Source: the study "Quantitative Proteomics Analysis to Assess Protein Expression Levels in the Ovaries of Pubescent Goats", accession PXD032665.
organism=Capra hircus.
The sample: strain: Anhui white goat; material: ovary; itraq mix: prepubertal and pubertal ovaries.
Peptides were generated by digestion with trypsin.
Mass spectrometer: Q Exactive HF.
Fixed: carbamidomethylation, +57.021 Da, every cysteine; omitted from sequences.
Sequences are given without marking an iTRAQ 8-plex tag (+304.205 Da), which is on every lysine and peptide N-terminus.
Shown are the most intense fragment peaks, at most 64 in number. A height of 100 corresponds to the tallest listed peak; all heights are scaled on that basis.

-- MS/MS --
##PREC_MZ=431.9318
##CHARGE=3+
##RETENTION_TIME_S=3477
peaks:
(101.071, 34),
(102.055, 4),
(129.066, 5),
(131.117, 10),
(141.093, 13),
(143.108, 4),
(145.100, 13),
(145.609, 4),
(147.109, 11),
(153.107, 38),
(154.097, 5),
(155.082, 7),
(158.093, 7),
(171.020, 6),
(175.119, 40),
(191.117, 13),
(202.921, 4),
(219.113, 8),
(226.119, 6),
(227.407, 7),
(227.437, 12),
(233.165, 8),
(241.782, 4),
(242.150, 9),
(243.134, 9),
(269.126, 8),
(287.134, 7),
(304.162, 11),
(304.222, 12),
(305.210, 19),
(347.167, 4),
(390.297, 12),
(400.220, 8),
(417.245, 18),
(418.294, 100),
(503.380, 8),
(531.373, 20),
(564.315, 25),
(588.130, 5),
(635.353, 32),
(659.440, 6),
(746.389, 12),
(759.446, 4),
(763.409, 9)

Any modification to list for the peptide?
The answer is no.

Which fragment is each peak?
y1 at 175.119, y2 at 304.162, y3 at 417.245, y4 at 564.315, y5 at 635.353, y6 at 763.409, b1 at 418.294, b2 at 531.373, b3 at 659.440, y1-17 at 158.093, y2-17 at 287.134, y3-17 at 400.220, y6-17 at 746.389, a1 at 390.297, a2 at 503.380, internal AF-28 at 191.117, internal AF at 219.113, internal LQ at 242.150, internal LE at 243.134, imm Q at 101.071, imm E at 102.055, whole tag at 305.210

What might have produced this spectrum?
LLQAFLER - 99%

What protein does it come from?
Exportin-2 (CSE1L, A0A8C2SFR4), residues 756 to 763.

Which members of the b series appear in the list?
b1, b2 and b3.

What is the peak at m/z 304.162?
Assignment for m/z 304.162: y2, i.e. the last 2 residues (ER), charge 1+.